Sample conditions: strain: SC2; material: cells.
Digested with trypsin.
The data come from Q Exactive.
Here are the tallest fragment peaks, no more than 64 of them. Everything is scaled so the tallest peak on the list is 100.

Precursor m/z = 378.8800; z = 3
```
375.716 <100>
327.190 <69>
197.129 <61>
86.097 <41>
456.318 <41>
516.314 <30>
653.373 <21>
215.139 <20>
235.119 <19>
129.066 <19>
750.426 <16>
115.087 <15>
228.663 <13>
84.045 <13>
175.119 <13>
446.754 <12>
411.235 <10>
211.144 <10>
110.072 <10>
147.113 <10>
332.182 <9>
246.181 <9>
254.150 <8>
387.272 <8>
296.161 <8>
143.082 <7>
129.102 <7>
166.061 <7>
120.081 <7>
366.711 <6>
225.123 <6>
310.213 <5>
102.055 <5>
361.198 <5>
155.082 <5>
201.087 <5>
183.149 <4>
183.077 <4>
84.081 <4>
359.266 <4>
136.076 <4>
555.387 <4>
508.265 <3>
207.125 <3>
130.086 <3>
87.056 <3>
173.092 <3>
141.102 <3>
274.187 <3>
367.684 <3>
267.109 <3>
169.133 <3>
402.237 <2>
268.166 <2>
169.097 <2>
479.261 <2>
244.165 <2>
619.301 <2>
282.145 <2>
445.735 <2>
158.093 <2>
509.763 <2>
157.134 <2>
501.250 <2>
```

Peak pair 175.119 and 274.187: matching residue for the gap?
For a gap of 99.068, the match is valine (V), with residue mass 99.068.

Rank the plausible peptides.
EIAAPHELVR
Assignment confidence: confident
Other possibilities: -

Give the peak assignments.
175.119 [y1], 274.187 [y2], 387.272 [y3], 516.314 [y4], 653.373 [y5], 327.190 [y5++], 750.426 [y6], 375.716 [y6++], 411.235 [y7++], 446.754 [y8++], 158.093 [y1-NH3], 366.711 [y6-H2O++], 225.123 [b2-H2O], 296.161 [b3-H2O], 102.055 [a1], 215.139 [a2], 115.087 [internal-AA-CO], 141.102 [internal-AP-CO], 143.082 [internal-AA], 169.097 [internal-AP], 207.125 [internal-PH-CO], 235.119 [internal-PH], 267.109 [internal-HE], 479.261 [internal-HELV], 84.045 [Imm-E-H2O], 86.097 [Imm-L/I], 110.072 [Imm-H]

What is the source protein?
Tryptophanase (tnaA, A0A9W6GXB3, Methylocystis echinoides), residues 395 to 404; the same sequence is also encoded elsewhere (other genes: 2).

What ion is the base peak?
The ion y6++ accounts for m/z 375.716: the last 6 residues (PHELVR), charge 2+.